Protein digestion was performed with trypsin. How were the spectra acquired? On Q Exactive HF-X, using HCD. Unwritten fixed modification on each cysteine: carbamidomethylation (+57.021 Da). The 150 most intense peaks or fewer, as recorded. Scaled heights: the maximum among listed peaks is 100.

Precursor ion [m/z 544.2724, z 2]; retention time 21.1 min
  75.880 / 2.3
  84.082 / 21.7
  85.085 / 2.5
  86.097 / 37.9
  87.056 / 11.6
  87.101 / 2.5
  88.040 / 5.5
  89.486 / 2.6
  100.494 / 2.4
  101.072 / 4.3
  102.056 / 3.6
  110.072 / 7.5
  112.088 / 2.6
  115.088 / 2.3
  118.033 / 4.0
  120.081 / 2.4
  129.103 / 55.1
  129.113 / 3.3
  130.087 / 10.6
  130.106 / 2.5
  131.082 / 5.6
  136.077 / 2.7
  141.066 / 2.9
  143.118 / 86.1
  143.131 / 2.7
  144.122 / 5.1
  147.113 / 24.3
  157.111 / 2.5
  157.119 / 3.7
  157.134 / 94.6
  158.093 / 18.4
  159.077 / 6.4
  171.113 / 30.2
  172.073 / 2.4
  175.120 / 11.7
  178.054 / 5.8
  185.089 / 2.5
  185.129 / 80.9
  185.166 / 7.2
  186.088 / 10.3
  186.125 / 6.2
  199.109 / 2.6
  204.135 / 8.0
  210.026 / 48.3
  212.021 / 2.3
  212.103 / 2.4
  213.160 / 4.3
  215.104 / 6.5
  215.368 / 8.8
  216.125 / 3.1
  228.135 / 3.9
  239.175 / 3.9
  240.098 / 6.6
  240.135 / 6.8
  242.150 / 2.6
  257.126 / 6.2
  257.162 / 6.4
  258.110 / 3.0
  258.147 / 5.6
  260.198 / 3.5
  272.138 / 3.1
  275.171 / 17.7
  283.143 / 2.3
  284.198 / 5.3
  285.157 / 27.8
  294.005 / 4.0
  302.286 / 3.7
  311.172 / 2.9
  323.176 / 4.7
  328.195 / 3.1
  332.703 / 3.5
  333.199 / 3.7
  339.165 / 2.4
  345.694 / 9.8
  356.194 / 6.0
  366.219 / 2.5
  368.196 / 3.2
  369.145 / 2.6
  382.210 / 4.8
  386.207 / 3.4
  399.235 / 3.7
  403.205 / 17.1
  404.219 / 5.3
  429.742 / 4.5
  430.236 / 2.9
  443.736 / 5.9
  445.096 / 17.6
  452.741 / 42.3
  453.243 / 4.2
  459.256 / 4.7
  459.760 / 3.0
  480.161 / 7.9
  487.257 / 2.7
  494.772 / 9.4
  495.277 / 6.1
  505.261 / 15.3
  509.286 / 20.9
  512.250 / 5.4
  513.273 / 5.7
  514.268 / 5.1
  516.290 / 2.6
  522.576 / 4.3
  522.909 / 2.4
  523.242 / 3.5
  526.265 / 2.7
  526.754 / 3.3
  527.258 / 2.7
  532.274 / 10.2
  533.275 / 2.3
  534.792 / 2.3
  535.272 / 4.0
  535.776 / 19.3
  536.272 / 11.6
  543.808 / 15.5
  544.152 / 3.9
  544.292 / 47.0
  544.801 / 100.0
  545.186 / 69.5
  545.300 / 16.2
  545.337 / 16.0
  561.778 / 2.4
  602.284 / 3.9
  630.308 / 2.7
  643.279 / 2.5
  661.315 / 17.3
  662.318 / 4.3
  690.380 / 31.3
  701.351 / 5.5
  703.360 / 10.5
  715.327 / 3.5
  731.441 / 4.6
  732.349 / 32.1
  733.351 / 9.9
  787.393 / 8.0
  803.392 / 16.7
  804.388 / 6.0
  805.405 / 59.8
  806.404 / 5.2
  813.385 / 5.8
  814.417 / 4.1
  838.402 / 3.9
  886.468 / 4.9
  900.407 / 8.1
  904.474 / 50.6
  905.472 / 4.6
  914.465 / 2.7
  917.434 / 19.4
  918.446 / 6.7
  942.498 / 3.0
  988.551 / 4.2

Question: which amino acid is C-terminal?
Lysine, K.

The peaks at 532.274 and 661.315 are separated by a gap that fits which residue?
The spacing of 129.041 matches glutamate (E), whose residue mass is 129.043.

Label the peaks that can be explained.
147.113 is y1, 275.171 is y2, 532.274 is y4, 661.315 is y5, 732.349 is y6, 803.392 is y7, 917.434 is y8, 171.113 is b2, 285.157 is b3, 356.194 is b4, 129.103 is y1-H2O, 130.087 is y1-NH3, 258.147 is y2-NH3, 386.207 is y3-NH3, 514.268 is y4-H2O, 715.327 is y6-NH3, 900.407 is y8-NH3, 339.165 is b4-NH3, 143.118 is a2, 257.162 is a3, 535.272 is precursor-H2O²⁺, 257.126 is NAA internal, 84.082 is K-NH3 immonium, 86.097 is L/I immonium, 87.056 is N immonium, 101.072 is Q immonium, 102.056 is E immonium, 85.085 is K-NH3 immonium M+1, 87.101 is L/I immonium M+1, 130.106 is y1-H2O M+1, 144.122 is a2 M+1, 533.275 is y4 M+1, 662.318 is y5 M+1, 733.351 is y6 M+1, 804.388 is y7 M+1, 918.446 is y8 M+1

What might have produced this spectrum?
GINAAEEQQK
Probability: 99%
Likely co-fragmented peptide: ALVDGKTEAGK/2 at m/z 544.80, with 185.129 is b2, 204.135 is y2, 284.198 is b3, 505.261 is y5, 690.380 is y7, 805.405 is y8, 904.474 is y9, 942.498 is b10